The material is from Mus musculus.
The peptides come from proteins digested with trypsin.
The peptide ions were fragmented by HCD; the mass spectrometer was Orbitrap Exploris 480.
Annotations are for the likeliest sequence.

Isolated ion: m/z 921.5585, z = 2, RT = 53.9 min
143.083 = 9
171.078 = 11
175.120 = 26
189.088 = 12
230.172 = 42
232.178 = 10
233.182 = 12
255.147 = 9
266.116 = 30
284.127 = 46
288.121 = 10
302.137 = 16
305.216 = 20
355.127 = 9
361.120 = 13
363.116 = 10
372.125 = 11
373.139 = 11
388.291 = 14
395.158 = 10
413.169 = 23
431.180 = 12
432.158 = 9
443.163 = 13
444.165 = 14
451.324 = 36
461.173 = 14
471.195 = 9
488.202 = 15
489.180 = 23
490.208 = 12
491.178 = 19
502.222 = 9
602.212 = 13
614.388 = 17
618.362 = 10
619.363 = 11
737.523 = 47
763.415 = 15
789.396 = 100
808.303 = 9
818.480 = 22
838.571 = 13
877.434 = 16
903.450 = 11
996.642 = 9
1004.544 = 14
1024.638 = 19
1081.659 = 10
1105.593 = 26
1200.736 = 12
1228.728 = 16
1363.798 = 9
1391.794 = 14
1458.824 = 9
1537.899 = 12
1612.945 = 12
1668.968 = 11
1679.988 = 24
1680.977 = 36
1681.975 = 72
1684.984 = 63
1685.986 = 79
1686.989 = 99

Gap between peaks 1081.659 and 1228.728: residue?
It works out to 147.069, which fits phenylalanine (F) (residue mass 147.068).

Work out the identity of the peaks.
[(451.32, "y1 +K(tmtpro)"), (614.39, "y2 +Y"), (818.48, "y4 +GF"), (1004.54, "y6 +GE"), (1105.59, "y7 +T"), (737.52, "b1 +(tmtpro)-K(tmtpro)"), (838.57, "b2 +T"), (1024.64, "b4 +GE"), (1081.66, "b5 +G"), (1228.73, "b6 +F"), (1391.79, "b7 +Y"), (996.64, "a4"), (1200.74, "a6"), (1363.80, "a7"), (305.22, "cleaved tag")]

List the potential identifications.
(tmtpro)-K(tmtpro)TGEGFYK(tmtpro) 99%

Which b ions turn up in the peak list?
b1, b2, b4, b5, b6 and b7.

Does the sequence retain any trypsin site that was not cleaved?
The missed-cleavage count is 1, with no cut after K1.